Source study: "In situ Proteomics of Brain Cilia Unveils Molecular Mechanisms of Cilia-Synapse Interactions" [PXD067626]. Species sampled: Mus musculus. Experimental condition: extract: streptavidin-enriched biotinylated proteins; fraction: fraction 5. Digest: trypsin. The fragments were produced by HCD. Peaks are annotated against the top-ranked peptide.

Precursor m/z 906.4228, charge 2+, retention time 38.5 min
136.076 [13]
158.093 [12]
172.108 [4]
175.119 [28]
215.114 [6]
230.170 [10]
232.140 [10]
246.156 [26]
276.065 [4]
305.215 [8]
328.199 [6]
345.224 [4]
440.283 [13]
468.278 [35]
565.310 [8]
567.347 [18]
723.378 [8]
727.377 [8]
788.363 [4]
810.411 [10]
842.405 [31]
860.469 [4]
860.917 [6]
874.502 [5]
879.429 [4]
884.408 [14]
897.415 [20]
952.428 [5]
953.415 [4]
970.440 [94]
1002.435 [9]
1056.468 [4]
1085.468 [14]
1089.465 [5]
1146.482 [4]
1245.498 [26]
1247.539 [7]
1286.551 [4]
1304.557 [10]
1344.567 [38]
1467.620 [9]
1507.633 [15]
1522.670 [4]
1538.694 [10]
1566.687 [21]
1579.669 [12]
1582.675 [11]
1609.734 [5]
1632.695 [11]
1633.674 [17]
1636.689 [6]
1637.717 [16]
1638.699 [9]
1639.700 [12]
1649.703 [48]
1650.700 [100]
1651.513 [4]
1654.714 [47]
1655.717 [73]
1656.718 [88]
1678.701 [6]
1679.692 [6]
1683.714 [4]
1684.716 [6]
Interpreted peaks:
y1 175.119
y2 232.140
y3 345.224
y5 565.310
y7 723.378
y8 810.411
y9 970.440
y10 1085.468
y11 1245.498
y12 1344.567
b1 468.278
b2 567.347
b3 727.377
b4 842.405
b5 1002.435
b6 1089.465
b7 1146.482
b8 1247.539
b9 1304.557
b10 1467.620
b12 1637.717
y1-NH3 158.093
y2-NH3 215.114
y3-NH3 328.199
y9-H2O 952.428
y9-NH3 953.415
b9-H2O 1286.551
a1 440.283
a12 1609.734
precursor-H2O^2 897.415
int. C[Carbamidomethyl]D 276.065
imm Y 136.076
tag ion 305.215
Possible identities:
- [TMTpro]-YVC[Carbamidomethyl]DC[Carbamidomethyl]SGTGYLGR [secure, 99%]
Elemental formula: C70[13C]7H119N19[15N]2O25S2
Intensity explained: 45%
Bonds covered: 12 of 12
Residues the ladder does not order: none